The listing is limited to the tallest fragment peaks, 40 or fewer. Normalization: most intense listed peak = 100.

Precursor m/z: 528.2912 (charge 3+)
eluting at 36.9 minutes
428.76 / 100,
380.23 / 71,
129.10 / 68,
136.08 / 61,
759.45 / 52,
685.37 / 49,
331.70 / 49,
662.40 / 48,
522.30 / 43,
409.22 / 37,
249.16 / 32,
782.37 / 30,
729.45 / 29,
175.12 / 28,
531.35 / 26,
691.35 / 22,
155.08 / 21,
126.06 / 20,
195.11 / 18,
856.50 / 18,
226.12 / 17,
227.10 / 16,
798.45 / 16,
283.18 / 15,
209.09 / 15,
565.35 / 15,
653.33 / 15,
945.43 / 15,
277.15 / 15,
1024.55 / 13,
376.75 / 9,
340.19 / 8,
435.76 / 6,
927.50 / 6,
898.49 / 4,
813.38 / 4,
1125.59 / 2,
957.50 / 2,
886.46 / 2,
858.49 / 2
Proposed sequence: NKSKTPEIYLAYR (99%)
Modified residues: none
Theoretical neutral mass: 1581.8515 Da
Mass error: +0.2 ppm
Share of listed intensity explained: 28%
Residues whose order the peaks leave open: N1-K4, A11-Y12
Peak labels: 175.12 y1 +R | 409.22 y3 +AY | 522.30 y4 +L | 685.37 y5 +Y | 798.45 y6 +I | 927.50 y7 +E | 1024.55 y8 +P | 1125.59 y9 +T | 898.49 b8 | 226.12 b2-NH3 | 340.19 int PEI | 136.08 imm(Y)
Probably mixed in: GAAPPPPPVPR (2+, m/z 528.30): 565.35 y5 | 662.40 y6 | 759.45 y7 | 856.50 y8

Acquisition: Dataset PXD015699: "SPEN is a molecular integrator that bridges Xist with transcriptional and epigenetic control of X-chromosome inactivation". Species of origin: Mus musculus. Recorded for this sample: material: nuclear extract; extract: GFP-trap immunoprecipitate. Enzyme used for proteolysis: trypsin. Instrument: Q Exactive HF-X; fragmentation: HCD.